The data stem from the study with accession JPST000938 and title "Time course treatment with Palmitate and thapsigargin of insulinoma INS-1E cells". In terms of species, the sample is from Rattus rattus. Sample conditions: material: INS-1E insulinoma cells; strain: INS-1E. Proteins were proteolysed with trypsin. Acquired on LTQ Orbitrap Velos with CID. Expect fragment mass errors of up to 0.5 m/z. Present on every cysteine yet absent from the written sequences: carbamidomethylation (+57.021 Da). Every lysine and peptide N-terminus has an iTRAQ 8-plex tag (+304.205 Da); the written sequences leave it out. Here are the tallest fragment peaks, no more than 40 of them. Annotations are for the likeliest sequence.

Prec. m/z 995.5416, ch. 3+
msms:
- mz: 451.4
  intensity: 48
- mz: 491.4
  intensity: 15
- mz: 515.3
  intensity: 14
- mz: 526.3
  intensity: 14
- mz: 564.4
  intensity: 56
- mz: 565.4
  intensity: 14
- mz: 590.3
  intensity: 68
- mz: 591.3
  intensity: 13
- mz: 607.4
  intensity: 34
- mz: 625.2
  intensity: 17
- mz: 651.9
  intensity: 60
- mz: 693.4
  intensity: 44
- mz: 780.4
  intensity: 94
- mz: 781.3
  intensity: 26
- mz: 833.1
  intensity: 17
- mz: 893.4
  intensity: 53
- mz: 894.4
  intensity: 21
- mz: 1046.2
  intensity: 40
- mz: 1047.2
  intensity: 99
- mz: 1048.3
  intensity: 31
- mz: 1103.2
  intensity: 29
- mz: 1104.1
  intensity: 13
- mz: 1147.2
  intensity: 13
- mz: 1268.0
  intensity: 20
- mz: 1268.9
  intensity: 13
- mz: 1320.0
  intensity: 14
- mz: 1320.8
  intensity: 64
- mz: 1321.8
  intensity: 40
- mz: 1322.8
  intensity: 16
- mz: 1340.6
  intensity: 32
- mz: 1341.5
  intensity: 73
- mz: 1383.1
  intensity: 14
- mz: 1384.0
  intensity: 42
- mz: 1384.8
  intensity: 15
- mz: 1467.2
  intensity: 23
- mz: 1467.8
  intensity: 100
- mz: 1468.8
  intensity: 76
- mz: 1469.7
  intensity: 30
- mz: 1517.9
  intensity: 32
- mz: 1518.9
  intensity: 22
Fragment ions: b11 at 1467.8; y4 at 780.4; b11 iso1 at 1468.8; b3 at 590.3; b10 at 1320.8; y2 at 564.4; y5 at 893.4; y1 at 451.4; y3 at 693.4; b10 iso1 at 1321.8; y11 at 1517.9; b18^2 at 1103.2; y4 iso1 at 781.3; y11 iso1 at 1518.9; y5 iso1 at 894.4; b21^2 at 1268.0; y12^2 at 833.1; b2 at 491.4; y2 iso1 at 565.4; b3 iso1 at 591.3
Peptide: GEVPCTVTTAFPLDEAVLSELK (90%)
Modified residues: only the fixed ones
Theoretical neutral mass: 2983.6037 Da
Precursor error: -0.3 ppm
Intensity explained: 58%
Bonds covered: 9 of 21
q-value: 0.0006